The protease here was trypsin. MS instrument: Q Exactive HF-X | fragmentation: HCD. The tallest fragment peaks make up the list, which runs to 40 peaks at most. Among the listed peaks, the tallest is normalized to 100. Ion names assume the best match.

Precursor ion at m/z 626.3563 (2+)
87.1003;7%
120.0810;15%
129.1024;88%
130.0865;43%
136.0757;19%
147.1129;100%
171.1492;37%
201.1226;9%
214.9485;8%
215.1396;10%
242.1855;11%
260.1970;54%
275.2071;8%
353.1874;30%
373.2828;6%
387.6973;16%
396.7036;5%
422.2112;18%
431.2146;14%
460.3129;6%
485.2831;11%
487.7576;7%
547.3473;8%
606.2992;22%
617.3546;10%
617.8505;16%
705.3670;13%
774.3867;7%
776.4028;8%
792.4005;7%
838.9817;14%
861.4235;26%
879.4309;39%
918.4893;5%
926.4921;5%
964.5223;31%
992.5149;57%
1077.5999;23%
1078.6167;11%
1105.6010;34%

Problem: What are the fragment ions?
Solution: 147.11 y1 +K, 260.20 y2 +L, 373.28 y3 +L, 460.31 y4 +S, 547.35 y5 +S, 606.30 b6, 705.37 b7 +V, 353.19 b7 2+, 792.40 b8 +S, 396.70 b8 2+, 879.43 b9 +S, 992.51 b10 +L, 1105.60 b11 +L, 129.10 y1-H2O, 130.09 y1-NH3, 242.19 y2-H2O, 1077.60 y11-H2O, 774.39 b8-H2O, 387.70 b8-H2O 2+, 861.42 b9-H2O, 431.21 b9-H2O 2+, 487.76 b10-H2O 2+, 964.52 a10, 617.35 prec-H2O 2+, 201.12 int(SL), 120.08 imm(F)

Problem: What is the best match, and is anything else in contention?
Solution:
#1 RGSASFVSSLLK | 99%

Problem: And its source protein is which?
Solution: CDKN2A-interacting protein (Cdkn2aip, Q8BI72), residues 232 to 243.

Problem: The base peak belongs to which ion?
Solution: The peak at m/z 147.1129 is y1: the last residue (K), charge 1+.

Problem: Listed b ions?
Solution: b6, b7, b8, b9, b10 and b11.

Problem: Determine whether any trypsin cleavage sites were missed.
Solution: Missed after R1; count 1.